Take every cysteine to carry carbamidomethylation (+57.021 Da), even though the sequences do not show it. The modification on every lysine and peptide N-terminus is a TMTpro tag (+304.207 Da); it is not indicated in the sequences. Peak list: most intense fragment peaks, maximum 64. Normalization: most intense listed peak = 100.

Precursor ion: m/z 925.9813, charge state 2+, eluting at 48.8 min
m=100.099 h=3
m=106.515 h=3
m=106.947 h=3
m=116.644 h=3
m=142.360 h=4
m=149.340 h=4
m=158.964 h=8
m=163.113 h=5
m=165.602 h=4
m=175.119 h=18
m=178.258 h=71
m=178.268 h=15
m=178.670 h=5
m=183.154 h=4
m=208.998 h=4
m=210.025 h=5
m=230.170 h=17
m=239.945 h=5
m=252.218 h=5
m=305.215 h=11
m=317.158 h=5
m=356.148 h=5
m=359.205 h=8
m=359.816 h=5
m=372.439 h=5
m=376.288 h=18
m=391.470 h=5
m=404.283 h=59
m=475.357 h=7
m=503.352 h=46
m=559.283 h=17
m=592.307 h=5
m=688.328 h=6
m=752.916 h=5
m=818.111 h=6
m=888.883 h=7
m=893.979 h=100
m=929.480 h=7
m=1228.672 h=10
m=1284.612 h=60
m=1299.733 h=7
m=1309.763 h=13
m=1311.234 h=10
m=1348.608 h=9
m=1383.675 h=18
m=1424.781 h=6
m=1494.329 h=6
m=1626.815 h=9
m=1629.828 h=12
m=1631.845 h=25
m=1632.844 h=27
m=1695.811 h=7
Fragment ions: 175.119 y1 +R; 1348.608 y11; 404.283 b1 +V; 503.352 b2 +V; 1228.672 b8; 359.205 y3-CH4SO; 559.283 y5-CH4SO; 688.328 y6-CH4SO; 1284.612 y11-CH4SO; 1383.675 y12-CH4SO; 376.288 a1; 475.357 a2; 893.979 precursor-CH4SO++; 356.148 int. PEE; 305.215 cleaved tag
Rank 1: VVPEEQLEAETM(+15.99)R
Chance of being right: 90%
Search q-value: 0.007
Taxon: Mus musculus
Neutral mass: 1849.948 Da

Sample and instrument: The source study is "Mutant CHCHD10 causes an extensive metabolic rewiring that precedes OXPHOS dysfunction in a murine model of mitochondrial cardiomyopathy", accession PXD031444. Biological source: Mus musculus. The digestion used trypsin. The instrument in this experiment was Orbitrap Fusion Lumos; ions were fragmented by HCD.